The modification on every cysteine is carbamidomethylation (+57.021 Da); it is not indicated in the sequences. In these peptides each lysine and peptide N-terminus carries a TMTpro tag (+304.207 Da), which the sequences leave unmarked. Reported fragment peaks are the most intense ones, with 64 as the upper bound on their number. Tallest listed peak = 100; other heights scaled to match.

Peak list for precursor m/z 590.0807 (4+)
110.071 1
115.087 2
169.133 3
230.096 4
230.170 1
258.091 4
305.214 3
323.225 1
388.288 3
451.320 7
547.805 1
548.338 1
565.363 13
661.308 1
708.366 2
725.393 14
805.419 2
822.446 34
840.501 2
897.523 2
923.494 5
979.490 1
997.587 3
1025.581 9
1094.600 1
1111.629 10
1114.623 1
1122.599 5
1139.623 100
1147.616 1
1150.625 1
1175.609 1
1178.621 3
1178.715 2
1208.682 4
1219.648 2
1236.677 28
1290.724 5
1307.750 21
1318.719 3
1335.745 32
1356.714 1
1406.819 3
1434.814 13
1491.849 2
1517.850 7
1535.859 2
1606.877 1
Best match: RELHGQNPVVTPCNK, probability 99%
Modifications: only the fixed ones | Calculated monoisotopic mass: 2356.2931 Da | Cleavages seen: 11 of 14 | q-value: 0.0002 | Species: Rattus norvegicus | Measured neutral mass: 2356.294 Da | Order not fixed by the main ion series: R1-H4
Peak assignments: [(1139.62, "b7"), (822.45, "y4"), (1335.75, "b9"), (1236.68, "b8"), (1307.75, "a9"), (725.39, "y3"), (1434.81, "b10"), (565.36, "y2"), (1111.63, "a7"), (1025.58, "b6"), (1517.85, "b11-H2O"), (451.32, "y1"), (1122.60, "b7-NH3"), (923.49, "y5"), (258.09, "int(PC)"), (230.10, "int(PC-CO)"), (1208.68, "a8"), (997.59, "a6"), (1406.82, "a10"), (305.21, "tag ion"), (1318.72, "b9-NH3"), (1535.86, "b11"), (708.37, "y3-NH3"), (840.50, "b4"), (805.42, "y4-NH3"), (1219.65, "b8-NH3"), (897.52, "b5"), (110.07, "imm H"), (548.34, "y2-NH3")]

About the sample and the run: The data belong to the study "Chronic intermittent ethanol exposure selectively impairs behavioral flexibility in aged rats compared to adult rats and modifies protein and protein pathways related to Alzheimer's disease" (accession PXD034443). Organism(s): Rattus norvegicus. Conditions of this sample: material: hippocampus; time: aged (70 weeks old at start); tmt mix: ethanol gavage and water gavage rats; fraction: 4. Proteins were digested with trypsin. MS instrument: Q Exactive HF.